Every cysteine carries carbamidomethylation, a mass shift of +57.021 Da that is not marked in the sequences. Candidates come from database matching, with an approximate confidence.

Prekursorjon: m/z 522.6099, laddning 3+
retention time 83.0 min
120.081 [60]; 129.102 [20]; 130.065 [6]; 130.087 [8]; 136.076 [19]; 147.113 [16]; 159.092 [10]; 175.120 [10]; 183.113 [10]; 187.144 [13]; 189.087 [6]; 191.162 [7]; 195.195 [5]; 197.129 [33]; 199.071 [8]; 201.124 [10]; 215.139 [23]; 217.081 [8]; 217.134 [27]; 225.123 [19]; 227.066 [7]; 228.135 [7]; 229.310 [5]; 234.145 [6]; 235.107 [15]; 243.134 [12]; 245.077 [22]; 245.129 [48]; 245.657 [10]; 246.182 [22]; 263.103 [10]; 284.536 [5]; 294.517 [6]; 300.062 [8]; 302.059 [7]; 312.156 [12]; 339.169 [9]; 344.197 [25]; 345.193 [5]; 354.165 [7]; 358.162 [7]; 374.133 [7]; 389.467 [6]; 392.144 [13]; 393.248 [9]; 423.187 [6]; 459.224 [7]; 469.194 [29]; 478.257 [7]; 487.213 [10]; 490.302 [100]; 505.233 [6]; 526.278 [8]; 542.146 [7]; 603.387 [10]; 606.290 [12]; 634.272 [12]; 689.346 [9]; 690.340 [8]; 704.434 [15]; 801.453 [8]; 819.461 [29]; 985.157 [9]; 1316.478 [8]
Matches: {"ELEDFIDTLPFVK": "very strong, 99%"}
Mods: none
Mass error: +3.4 ppm
Intensity explained: 72%
Bond coverage: 9 of 12
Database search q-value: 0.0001
Precursor neutral mass: 1564.808 Da
Order not shown by the fragments: E1-L2, E3-F5
Identified fragments:
- F immonium, 120.08
- y1-H2O, 129.10
- y1-NH3, 130.09
- y1, 147.11
- internal DT-CO, 189.09
- y3^2+, 197.13
- internal DT-H2O, 199.07
- a2, 215.14
- internal DT, 217.08
- internal PF-CO, 217.13
- b2-H2O, 225.12
- internal ED-H2O, 227.07
- internal DF-CO, 235.11
- b2, 243.13
- internal ED, 245.08
- internal PF, 245.13
- y4^2+, 245.66
- y2, 246.18
- internal DF, 263.10
- internal PFV, 344.20
- b3-H2O, 354.17
- internal LED, 358.16
- internal EDF-H2O, 374.13
- internal EDF, 392.14
- y3, 393.25
- b4-H2O, 469.19
- y4, 490.30
- internal LEDF, 505.23
- y5, 603.39
- b5, 634.27
- y6, 704.43
- y7-H2O, 801.45
- y7, 819.46

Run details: The protease here was trypsin. Fragmentation used: HCD.